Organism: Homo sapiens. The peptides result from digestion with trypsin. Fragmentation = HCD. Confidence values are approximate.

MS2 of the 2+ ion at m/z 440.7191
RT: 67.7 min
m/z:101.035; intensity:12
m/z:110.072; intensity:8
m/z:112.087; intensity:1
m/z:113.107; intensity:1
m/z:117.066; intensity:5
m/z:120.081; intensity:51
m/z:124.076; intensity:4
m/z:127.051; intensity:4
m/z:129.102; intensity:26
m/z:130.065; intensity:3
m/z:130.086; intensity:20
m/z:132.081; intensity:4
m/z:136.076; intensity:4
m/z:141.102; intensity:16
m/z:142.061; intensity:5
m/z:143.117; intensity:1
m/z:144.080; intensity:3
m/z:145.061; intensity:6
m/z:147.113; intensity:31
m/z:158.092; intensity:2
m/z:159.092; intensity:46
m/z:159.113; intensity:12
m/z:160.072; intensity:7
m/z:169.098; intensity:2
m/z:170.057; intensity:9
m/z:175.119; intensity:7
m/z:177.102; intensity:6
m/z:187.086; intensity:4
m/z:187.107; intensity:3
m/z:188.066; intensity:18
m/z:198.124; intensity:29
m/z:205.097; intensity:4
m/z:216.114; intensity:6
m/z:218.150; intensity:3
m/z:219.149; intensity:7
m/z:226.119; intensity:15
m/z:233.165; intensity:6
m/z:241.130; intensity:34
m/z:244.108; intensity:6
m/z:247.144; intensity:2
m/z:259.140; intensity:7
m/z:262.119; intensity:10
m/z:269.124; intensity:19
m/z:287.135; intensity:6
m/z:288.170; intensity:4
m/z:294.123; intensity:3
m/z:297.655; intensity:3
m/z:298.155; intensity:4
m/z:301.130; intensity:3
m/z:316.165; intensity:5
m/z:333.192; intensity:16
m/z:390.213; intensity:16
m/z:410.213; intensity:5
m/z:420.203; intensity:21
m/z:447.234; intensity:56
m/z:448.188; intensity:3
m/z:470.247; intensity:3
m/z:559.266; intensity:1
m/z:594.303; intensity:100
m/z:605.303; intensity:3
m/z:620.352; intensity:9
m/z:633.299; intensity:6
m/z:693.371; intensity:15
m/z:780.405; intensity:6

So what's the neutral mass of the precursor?
With 1.00728 as the proton mass, (m/z − 1.00728) × 2 = 879.424 Da.

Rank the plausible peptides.
[+43.0058]-GSVFGGWK
Probability: 0.99

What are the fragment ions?
101.04 (b1) | 120.08 (F immonium) | 129.10 (y1-H2O) | 130.09 (y1-NH3) | 147.11 (y1) | 159.09 (W immonium) | 159.11 (int(SV-CO)) | 160.07 (a2) | 169.10 (int(SV-H2O)) | 170.06 (b2-H2O) | 177.10 (int(FG-CO)) | 187.11 (int(SV)) | 188.07 (b2) | 205.10 (int(FG)) | 216.11 (int(GW-CO)) | 219.15 (int(VF-CO)) | 244.11 (int(GW)) | 247.14 (int(VF)) | 259.14 (a3) | 262.12 (int(FGG)) | 269.12 (b3-H2O) | 287.14 (b3) | 297.66 (y5²⁺) | 301.13 (int(GGW)) | 316.17 (y2-NH3) | 333.19 (y2) | 390.21 (y3) | 447.23 (y4) | 594.30 (y5) | 693.37 (y6) | 780.41 (y7)

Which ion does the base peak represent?
The ion observed at m/z 594.303 is y5. It represents the last 5 residues (FGGWK), charge 1+.